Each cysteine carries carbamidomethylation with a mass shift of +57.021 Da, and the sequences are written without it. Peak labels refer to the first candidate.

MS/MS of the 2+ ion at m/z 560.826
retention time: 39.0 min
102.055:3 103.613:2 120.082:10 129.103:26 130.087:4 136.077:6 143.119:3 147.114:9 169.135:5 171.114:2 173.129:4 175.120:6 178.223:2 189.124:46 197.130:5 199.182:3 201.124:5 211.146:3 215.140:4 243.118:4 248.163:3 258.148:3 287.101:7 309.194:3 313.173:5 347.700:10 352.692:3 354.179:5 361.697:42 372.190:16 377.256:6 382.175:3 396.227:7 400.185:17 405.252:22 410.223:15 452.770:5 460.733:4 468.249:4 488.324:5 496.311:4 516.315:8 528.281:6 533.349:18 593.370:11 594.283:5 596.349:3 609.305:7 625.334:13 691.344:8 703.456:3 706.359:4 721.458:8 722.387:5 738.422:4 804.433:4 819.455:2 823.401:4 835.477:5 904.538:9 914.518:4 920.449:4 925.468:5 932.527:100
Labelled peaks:
y2 +IG: 189.124
y5 +PPI: 496.311
y6 +P: 593.370
y7 +K: 721.458
b4: 287.101
b5 +I: 400.185
b6 +K: 528.281
b7 +P: 625.334
b7^2+: 313.173
b8 +P: 722.387
b8^2+: 361.697
b9^2+ +P: 410.223
b10 +I: 932.527
y2-H2O: 171.114
b5-H2O: 382.175
b8-H2O^2+: 352.692
b10-H2O: 914.518
a5: 372.190
a10: 904.538
int PI: 211.146
int PPPI: 405.252
Best candidate: GGDGIKPPPIIG
Est. probability: 99%
Modified residues: none
Chemical formula: C51H85N13O15
Calculated mass: 1119.6288 Da
Bonds covered: 7 of 11
Termini: one end was not made by the enzyme
Order not fixed by the main ion series: G1-G4, I11-G12

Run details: Sample conditions: run type: standard; material: synthetic tryptic peptide pool. Mass spectrometer: Orbitrap Fusion ETD. Fragmentation method: HCD. Origin: chemical peptide synthesis.